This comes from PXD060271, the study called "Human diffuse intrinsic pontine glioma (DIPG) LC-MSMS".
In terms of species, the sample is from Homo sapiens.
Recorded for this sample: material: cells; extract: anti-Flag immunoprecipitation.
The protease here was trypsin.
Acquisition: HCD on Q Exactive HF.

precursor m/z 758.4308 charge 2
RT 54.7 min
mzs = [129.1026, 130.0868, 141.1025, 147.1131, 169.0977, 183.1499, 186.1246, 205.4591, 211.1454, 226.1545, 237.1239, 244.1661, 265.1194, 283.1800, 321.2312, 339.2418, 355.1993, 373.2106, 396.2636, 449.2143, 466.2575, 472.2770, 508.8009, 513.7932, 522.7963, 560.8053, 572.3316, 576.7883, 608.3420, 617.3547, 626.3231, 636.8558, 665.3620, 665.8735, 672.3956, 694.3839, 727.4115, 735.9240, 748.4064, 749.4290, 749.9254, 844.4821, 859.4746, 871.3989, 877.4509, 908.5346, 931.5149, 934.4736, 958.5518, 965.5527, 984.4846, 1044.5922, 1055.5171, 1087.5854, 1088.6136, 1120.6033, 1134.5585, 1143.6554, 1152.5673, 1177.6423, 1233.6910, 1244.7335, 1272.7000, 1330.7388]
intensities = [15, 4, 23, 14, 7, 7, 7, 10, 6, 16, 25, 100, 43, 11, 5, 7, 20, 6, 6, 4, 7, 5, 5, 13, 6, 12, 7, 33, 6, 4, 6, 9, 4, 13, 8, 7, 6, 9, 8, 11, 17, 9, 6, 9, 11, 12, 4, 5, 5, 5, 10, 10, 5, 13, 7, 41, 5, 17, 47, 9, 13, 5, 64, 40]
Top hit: K(+57.02)PLPDHVSIVEPK
Confidence: 55%
Close rivals: (+57.02)-KPLPDHVSIVEPK (30%)
The site of the modification is ambiguous.
Source protein: Small ribosomal subunit protein uS3 (RPS3, P23396)
Ion assignments, taking the likeliest candidate: 244.1661 [y2] | 1272.7000 [b11] | 1120.6033 [y10] | 1330.7388 [y12] | 355.1993 [y3-H2O] | 749.9254 [precursor-NH3++] | 1143.6554 [b10] | 226.1545 [y2-H2O] | 129.1026 [y1-H2O] | 147.1131 [y1] | 665.8735 [y12++] | 513.7932 [b9-H2O++] | 1233.6910 [y11] | 908.5346 [y8] | 560.8053 [y10++] | 283.1800 [b2] | 749.4290 [precursor-H2O++] | 1044.5922 [b9] | 844.4821 [b7] | 636.8558 [b11++] | 672.3956 [y6] | 183.1499 [int(PL-CO)] | 466.2575 [b8++] | 572.3316 [b10++] | 373.2106 [y3] | 396.2636 [b3] | 608.3420 [b5] | 522.7963 [b9++] | 211.1454 [int(PL)] | 472.2770 [y4] | 617.3547 [y11++] | 130.0868 [y1-NH3] | 449.2143 [int(PDHV)] | 931.5149 [b8]